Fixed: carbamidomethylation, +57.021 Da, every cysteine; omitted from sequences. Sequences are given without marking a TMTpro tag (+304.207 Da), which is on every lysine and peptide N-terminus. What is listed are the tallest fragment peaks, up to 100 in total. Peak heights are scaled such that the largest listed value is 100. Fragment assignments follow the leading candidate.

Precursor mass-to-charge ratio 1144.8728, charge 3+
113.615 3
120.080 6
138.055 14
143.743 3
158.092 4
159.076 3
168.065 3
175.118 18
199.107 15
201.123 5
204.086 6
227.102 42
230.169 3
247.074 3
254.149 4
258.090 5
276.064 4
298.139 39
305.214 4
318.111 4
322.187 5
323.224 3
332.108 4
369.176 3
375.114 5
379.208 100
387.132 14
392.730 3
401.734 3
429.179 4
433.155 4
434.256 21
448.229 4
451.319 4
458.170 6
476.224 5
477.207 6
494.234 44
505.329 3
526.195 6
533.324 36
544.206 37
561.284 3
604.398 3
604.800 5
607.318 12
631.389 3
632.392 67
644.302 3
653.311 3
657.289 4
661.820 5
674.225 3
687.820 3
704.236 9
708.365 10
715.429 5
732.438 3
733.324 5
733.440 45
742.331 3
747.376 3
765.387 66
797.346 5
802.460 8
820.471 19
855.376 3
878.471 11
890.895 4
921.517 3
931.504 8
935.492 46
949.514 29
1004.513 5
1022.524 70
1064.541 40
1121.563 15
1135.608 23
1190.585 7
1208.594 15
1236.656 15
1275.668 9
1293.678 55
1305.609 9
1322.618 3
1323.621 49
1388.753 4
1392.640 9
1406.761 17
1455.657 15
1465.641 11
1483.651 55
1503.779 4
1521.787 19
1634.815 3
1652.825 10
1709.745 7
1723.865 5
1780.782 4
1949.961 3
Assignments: 175.118 = y1 | 322.187 = y2 | 379.208 = y3 | 494.234 = y4 | 607.318 = y5 | 708.365 = y6 | 765.387 = y7 | 878.471 = y8 | 935.492 = y9 | 1022.524 = y10 | 1135.608 = y11 | 1236.656 = y12 | 1293.678 = y13 | 1406.761 = y14 | 1521.787 = y15 | 1652.825 = y16 | 1723.865 = y17 | 1949.961 = y19 | 434.256 = b1 | 533.324 = b2 | 632.392 = b3 | 733.440 = b4 | 820.471 = b5 | 949.514 = b6 | 1064.541 = b7 | 1121.563 = b8 | 1208.594 = b9 | 1323.621 = b10 | 1483.651 = b11 | 1709.745 = b13 | 1780.782 = b14 | 158.092 = y1-NH3 | 476.224 = y4-H2O | 477.207 = y4-NH3 | 747.376 = y7-H2O | 1004.513 = y10-H2O | 1275.668 = y13-H2O | 1388.753 = y14-H2O | 1503.779 = y15-H2O | 1634.815 = y16-H2O | 715.429 = b4-H2O | 802.460 = b5-H2O | 931.504 = b6-H2O | 1190.585 = b9-H2O | 1305.609 = b10-H2O | 1465.641 = b11-H2O | 505.329 = a2 | 604.398 = a3 | 921.517 = a6 | 1455.657 = a11 | 159.076 = internal-GT | 199.107 = internal-PE-CO | 201.123 = internal-VT | 227.102 = internal-PE | 247.074 = internal-MD | 258.090 = internal-CP | 276.064 = internal-DC | 298.139 = internal-PEA | 318.111 = internal-AMD | 332.108 = internal-SED | 375.114 = internal-DGSD | 387.132 = internal-CPE | 429.179 = internal-PEAM | 433.155 = internal-TSED | 458.170 = internal-CPEA | 544.206 = internal-PEAMD | 657.289 = internal-PEAMDL | 120.080 = immonium F | 305.214 = cleaved tag
Top candidate: EVVTSEDGSDCPEAMDLGTLSGIGTLDGFR
Reliability: 99%
Lower-ranked matches: none in contention
Error: -2.0 ppm
Share of listed intensity explained: 90%
Bonds covered: 28 of 29
From protein: Fibrinogen alpha chain (FGA, P02671)
Residues: 481-510
Species: Homo sapiens
Measured neutral mass: 3431.597 Da
Stretches of unproven order: P12-E13

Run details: Sample origin: Homo sapiens. The peptides come from proteins digested with trypsin. Spectra from Orbitrap Exploris 480, fragmentation method HCD.